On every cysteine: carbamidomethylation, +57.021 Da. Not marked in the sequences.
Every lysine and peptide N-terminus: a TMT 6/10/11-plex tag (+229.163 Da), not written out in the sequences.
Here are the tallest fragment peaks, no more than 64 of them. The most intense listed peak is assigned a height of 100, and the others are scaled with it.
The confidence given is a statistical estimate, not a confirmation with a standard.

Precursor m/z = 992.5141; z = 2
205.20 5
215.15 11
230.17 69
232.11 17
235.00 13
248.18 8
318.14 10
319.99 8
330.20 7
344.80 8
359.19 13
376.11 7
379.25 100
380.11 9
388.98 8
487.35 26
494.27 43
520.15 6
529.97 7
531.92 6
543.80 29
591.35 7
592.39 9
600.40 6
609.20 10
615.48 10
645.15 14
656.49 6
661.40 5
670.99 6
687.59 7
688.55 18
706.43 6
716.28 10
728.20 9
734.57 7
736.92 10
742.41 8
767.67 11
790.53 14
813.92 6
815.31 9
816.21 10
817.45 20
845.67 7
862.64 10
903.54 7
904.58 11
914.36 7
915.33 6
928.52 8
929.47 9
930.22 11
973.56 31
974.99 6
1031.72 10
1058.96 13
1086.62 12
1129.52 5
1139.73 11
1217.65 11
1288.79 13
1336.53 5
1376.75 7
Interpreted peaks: 232.11 (y2 +GR), 379.25 (y3 +F), 494.27 (y4 +D), 609.20 (y5 +D), 359.19 (b1 +E), 845.67 (b3 +KE), 973.56 (b4 +Q), 1086.62 (b5 +L), 1217.65 (b6 +M), 1288.79 (b7 +A), 215.15 (y2-NH3), 591.35 (y5-H2O), 817.45 (a3), 688.55 (a2 or b8++), 380.11 (y3 iso1)
Possible sequences:
1. EKEQLMASDDFGR (prob. 99%)
Theoretical neutral mass: 1983.0137 Da | Mass error: -0.0 ppm | Bond coverage: 10 of 12 | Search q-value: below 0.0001 | Order not shown by the fragments: K2-E3, G12-R13

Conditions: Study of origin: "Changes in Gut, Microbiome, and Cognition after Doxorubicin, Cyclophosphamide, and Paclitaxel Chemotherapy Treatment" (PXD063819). The sample under study is from Mus musculus. Protease for the digest: trypsin. Mass spectrometer: Orbitrap Eclipse. Expect fragment mass errors of up to 0.5 m/z.